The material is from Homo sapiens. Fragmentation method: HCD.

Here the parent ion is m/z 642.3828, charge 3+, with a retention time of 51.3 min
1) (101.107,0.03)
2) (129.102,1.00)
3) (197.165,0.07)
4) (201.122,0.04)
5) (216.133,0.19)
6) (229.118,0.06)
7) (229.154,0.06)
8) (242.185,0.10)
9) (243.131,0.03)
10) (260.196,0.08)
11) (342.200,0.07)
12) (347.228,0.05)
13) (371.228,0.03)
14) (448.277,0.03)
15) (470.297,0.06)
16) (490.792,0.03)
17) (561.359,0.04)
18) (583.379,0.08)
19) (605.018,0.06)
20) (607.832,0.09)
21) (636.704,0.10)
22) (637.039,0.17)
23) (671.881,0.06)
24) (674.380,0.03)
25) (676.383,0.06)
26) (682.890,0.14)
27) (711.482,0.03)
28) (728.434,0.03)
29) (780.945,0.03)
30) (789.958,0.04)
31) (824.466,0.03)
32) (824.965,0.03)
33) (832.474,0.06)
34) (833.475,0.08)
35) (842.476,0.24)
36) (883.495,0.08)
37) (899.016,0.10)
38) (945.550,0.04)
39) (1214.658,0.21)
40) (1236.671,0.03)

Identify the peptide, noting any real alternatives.
KIEVIKPGDLGVDLTSKL, very strong, 99%

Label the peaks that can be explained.
a1 101.107, int. EV-CO 201.122, int. SK 216.133, int. EV 229.118, b2 242.185, int. IE 243.131, y2 260.196, int. IEV 342.200, y3 347.228, b3 371.228, y4 448.277, b4 470.297, b9²⁺ 490.792, y5 561.359, b5 583.379, y12²⁺ 607.832, precursor-NH3³⁺ 636.704, precursor-NH3³⁺ iso1 637.039, y13²⁺ 671.881, b13-NH3²⁺ 674.380, y6 676.383, b13²⁺ 682.890, b6 711.482, b15-H2O²⁺ 780.945, b15²⁺ 789.958, b16-H2O²⁺ 824.466, b16-NH3²⁺ 824.965, y8 832.474, b16²⁺ 833.475, y16²⁺ 842.476, y17²⁺ 899.016, y9 945.550, y12 1214.658

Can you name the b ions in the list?
b2, b3, b4, b5, b6, b9, b13, b15 and b16.

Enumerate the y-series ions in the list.
y2, y3, y4, y5, y6, y8, y9, y12, y13, y16 and y17.

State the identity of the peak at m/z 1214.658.
m/z 1214.658, ion y12, the last 12 residues (PGDLGVDLTSKL), charge 1+.

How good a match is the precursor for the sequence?
The error is +1.1 ppm, given a calculated m/z of 642.3821.